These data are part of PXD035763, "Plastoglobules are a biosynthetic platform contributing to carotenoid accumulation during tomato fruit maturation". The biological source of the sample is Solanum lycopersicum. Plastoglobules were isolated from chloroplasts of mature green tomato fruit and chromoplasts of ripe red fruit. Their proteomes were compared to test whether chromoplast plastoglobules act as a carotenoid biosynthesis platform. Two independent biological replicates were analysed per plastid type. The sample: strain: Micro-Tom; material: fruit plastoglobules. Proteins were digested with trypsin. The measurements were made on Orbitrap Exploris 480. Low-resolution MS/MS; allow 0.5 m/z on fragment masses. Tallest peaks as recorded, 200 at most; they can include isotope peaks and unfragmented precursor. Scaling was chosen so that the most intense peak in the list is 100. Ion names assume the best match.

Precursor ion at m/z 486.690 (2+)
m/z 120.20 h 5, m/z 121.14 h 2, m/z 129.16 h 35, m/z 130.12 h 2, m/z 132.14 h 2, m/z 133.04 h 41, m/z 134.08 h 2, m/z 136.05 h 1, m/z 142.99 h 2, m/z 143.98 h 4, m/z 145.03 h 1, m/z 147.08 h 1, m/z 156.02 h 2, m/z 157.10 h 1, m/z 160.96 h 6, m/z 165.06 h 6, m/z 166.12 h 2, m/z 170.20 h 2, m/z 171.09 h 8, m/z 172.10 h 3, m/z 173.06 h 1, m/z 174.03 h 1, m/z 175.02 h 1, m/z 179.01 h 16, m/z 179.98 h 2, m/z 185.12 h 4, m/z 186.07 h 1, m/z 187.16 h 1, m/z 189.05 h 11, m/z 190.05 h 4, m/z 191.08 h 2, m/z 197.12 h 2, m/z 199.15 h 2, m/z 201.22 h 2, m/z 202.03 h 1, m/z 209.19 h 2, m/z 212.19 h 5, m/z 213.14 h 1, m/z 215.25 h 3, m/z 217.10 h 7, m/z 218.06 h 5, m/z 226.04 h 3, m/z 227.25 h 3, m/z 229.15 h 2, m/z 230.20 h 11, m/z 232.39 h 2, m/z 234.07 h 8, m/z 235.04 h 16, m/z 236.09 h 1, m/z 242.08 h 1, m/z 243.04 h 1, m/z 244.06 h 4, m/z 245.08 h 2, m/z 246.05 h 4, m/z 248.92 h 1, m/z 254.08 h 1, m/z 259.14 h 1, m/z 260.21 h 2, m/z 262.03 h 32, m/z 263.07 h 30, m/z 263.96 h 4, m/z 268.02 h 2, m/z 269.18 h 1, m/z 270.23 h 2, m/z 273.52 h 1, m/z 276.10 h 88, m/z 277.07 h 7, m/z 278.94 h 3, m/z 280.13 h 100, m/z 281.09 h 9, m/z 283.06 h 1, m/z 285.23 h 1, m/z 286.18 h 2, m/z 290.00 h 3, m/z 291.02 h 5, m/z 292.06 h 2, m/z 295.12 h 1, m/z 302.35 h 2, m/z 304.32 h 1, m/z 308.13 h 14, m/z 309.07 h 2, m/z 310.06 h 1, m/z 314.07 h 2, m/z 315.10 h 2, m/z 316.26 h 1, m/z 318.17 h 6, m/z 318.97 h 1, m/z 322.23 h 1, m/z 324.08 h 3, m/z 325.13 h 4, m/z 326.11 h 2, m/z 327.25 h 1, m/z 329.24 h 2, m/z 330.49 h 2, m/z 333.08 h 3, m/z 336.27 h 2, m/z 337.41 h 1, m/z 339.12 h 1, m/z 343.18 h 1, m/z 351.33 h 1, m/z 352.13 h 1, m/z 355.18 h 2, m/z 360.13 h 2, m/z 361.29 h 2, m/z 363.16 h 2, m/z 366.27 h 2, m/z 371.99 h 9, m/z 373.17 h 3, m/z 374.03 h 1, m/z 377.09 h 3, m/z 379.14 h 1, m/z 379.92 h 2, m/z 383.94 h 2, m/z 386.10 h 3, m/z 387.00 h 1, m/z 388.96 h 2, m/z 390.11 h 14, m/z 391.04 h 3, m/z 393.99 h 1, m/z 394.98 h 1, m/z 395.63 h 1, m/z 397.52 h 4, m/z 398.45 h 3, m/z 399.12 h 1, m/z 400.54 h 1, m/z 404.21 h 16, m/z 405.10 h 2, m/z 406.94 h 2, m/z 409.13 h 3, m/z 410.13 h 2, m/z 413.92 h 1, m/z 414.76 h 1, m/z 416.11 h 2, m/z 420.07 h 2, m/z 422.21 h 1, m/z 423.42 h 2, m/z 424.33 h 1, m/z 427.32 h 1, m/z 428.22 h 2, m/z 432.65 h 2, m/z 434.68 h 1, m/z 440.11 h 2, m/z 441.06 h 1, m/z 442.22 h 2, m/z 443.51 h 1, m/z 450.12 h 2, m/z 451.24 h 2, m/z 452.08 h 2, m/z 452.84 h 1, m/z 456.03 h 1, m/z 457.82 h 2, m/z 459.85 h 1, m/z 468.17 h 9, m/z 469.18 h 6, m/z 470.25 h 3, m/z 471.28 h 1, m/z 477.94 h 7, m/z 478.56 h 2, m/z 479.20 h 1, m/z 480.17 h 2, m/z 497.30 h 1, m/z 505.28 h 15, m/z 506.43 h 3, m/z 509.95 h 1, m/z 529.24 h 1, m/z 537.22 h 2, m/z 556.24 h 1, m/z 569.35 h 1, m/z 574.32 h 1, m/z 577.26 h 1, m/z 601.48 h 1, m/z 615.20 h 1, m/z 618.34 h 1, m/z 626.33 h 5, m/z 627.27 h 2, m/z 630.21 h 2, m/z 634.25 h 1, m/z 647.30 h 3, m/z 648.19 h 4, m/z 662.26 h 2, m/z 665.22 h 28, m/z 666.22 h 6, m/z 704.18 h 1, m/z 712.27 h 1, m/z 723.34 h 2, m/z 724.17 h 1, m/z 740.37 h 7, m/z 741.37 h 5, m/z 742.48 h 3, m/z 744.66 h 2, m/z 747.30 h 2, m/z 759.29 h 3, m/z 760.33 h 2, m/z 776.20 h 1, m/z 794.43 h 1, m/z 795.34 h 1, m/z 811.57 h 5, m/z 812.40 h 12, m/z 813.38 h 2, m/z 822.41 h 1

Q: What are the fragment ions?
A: y1 = 179.01 | y2 = 276.10 | y3 = 404.21 | y4 = 505.28 | y5 = 665.22 | y6 = 812.40 | b2 = 308.13 | b3 = 468.17 | y5-H2O = 647.30 | b3-H2O = 450.12 | a1 = 133.04 | a2 = 280.13 | y3+i = 405.10 | y4+i = 506.43 | y5+i = 666.22 | y6+i = 813.38

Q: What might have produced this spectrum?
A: C(+57.02)FC(+57.02)TKPC(+57.02)
Match probability: 0.99

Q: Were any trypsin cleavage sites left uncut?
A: Zero missed sites.